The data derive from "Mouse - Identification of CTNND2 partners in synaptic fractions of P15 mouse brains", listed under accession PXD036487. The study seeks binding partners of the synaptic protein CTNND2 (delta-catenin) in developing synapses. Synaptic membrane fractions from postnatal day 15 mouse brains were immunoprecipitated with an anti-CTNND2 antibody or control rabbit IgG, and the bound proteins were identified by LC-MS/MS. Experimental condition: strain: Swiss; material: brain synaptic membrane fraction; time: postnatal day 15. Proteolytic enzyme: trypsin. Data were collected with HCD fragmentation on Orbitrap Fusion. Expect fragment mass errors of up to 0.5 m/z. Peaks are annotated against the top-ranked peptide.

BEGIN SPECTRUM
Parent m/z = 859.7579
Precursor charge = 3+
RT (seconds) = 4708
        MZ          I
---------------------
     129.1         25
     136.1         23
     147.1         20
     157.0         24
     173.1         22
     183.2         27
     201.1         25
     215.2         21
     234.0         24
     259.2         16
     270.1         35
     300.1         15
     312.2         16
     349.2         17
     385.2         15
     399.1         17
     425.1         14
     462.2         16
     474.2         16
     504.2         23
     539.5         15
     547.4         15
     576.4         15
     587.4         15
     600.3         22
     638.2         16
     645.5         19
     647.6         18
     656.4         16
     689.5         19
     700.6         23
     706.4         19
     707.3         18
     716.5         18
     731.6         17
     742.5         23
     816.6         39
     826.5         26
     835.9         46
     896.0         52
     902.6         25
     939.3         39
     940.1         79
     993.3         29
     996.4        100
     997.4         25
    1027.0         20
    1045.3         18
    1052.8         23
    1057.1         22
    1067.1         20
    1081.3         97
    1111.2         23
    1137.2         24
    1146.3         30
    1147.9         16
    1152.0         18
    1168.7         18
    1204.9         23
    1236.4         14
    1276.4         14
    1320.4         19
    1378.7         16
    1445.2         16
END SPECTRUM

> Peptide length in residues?
24 residues.

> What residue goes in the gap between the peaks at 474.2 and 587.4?
The gap is 113.2, which matches leucine or isoleucine (L/I), residue mass 113.1.

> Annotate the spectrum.
y2 +SK 234.0, y3 +D 349.2, y4 +L 462.2, y6 +MI 706.4, y16++ 896.0, y17++ +S 939.3, y18++ +I 996.4, y20++ +GL 1081.3, b5 474.2, b6 +L 587.4, b7 +I 700.6, y6-NH3 689.5, b19-H2O++ 993.3, a9 816.6, y1 or a2 147.1, y7 or b16++ 835.9, y19++ or b11-NH3 1052.8

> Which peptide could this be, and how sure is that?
{"SSLEGLISGPQESKEEAEMILDSK": "99%"}

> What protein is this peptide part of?
Nesprin-1 (Syne1, Q6ZWR6), residues 1243 to 1266.

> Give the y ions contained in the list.
y2, y3, y4, y6, y16, y17, y18 and y20.